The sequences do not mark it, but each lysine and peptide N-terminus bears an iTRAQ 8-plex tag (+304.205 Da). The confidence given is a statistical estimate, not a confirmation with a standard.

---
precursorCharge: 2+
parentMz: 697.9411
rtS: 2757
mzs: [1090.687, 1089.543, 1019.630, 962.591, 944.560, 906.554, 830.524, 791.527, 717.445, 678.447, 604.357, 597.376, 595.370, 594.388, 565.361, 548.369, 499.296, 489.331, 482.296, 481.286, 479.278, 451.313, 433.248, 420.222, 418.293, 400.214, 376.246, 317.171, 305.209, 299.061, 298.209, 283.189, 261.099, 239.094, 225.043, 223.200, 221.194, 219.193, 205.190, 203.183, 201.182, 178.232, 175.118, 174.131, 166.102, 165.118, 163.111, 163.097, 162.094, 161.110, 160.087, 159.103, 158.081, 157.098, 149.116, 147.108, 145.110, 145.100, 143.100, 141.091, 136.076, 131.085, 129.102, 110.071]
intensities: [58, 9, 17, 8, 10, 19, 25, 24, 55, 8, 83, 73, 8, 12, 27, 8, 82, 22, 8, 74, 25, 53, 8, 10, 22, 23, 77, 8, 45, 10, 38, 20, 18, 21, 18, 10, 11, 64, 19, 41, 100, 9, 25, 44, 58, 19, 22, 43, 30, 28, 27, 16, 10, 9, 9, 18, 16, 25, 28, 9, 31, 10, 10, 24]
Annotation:
| m/z | ion |
|---|---|
| 305.209 | whole tag |
| 376.246 | b1 |
| 451.313 | y1 |
| 489.331 | b2 |
| 565.361 | y2 |
| 604.357 | b3 |
| 678.447 | y3 |
| 717.445 | b4 |
| 791.527 | y4 |
| 830.524 | b5 |
| 906.554 | y5 |
| 944.560 | b6 |
| 1019.630 | y6 |
Likeliest peptide: ALDLINK, 50%; else AIDLINK, 50%
Mass alone cannot separate the I and L versions.
Observed mass: 1393.868 Da

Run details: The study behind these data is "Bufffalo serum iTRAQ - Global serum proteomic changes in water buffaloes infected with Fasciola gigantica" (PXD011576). Organism(s): Bos taurus. The sample: material: serum; extract: abundant protein depletion (ProteoMiner), tryptic peptides. Digest: trypsin. These are HCD spectra acquired on LTQ Orbitrap.